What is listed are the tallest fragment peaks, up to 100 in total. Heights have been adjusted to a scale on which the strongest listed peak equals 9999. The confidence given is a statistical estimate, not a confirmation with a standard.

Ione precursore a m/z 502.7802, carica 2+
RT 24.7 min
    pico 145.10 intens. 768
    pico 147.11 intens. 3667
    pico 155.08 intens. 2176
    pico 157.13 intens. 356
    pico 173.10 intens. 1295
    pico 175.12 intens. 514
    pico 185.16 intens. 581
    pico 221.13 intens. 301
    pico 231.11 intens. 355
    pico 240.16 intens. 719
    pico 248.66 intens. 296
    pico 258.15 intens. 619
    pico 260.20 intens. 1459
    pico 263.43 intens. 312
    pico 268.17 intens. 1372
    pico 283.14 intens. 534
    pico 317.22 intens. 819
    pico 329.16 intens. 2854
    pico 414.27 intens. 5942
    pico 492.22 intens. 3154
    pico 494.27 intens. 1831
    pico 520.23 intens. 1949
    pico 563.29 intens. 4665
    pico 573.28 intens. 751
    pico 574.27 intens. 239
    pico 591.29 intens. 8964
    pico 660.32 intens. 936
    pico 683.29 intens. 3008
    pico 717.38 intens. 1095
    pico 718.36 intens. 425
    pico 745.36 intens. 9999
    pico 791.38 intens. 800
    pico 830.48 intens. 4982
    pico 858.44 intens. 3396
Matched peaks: 147.11 y1 +K, 260.20 y2 +L, 317.22 y3 +G, 414.27 y4 +P, 329.16 b3 +RGD, 492.22 b4 +Y, 591.29 b5 +V, 745.36 b7 +PG, 858.44 b8 +L, 248.66 y5-NH3++, 573.28 b5-H2O, 574.27 b5-NH3, 563.29 a5, 494.27 precursor-NH3++, 155.08 internal PG, 268.17 internal PGL
Best match: RGDYVPGLK - 99%
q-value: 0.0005
Precursor neutral mass: 1003.546 Da
Order not fixed by the main ion series: R1-D3

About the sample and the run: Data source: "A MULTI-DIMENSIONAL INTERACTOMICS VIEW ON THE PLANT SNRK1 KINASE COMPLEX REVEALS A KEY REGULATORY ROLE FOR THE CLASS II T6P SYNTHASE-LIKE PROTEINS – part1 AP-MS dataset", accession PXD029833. The specimen is from Arabidopsis thaliana. Proteolysis: trypsin.